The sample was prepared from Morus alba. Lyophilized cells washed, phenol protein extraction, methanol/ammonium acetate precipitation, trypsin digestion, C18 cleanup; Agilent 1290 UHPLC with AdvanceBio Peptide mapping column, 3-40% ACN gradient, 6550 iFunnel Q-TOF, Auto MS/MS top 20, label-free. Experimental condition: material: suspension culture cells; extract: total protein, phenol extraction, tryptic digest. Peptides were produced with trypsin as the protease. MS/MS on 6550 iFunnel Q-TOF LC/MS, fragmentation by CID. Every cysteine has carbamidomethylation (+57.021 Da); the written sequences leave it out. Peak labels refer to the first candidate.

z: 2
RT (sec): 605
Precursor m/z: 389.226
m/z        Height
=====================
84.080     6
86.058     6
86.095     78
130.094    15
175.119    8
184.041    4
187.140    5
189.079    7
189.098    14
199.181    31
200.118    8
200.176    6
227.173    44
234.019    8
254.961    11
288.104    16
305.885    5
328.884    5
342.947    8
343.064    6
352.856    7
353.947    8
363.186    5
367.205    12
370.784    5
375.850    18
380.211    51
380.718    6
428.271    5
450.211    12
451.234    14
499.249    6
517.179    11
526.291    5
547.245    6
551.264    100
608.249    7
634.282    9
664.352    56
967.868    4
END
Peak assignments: {"y3": 363.186, "y4": 450.211, "y5": 551.264, "y6": 664.352, "b2": 227.173, "b5-H2O": 526.291, "a2": 199.181, "precursor-H2O^2+": 380.211, "immonium K-NH3": 84.080, "immonium L/I": 86.095}
Top candidate: ILTSESK
Conf.: likely, 75%